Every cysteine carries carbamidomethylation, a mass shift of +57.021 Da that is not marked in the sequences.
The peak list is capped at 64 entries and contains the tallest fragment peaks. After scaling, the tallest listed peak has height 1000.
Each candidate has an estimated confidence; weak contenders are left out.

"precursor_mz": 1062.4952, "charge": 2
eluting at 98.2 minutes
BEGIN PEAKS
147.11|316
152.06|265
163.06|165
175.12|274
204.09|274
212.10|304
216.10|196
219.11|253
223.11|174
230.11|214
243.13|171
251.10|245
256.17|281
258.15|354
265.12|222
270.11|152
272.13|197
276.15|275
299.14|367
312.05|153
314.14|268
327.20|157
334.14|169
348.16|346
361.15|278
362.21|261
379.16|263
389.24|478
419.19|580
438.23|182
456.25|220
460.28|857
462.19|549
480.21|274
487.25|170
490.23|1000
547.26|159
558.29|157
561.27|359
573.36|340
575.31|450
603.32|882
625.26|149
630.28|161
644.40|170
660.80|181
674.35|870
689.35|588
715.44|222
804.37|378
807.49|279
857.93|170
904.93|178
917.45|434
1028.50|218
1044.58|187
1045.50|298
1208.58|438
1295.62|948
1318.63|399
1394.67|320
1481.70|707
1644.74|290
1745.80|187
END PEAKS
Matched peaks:
147.11	y1
276.15	y2
389.24	y3
575.31	y5
689.35	y6
804.37	y7
917.45	y8
1045.50	y9
1208.58	y10
1295.62	y11
1394.67	y12
1481.70	y13
1745.80	y15
251.10	b2
379.16	b3
480.21	b4
258.15	y2-H2O
1028.50	y9-NH3
361.15	b3-H2O
462.19	b4-H2O
625.26	b5-H2O
223.11	a2
Peptide call: YSQTYSVSYQLDNGEIEK 99%
Molecular formula: C93H138N22O35; Calculated monoisotopic mass: 2122.9695 Da; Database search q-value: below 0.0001; Organism: Caenorhabditis elegans; Order taken from the database: Y1-S2, G14-E15

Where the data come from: The study's record names Caenorhabditis elegans and Homo sapiens. The protease here was trypsin. Measured on Q Exactive HF (HCD).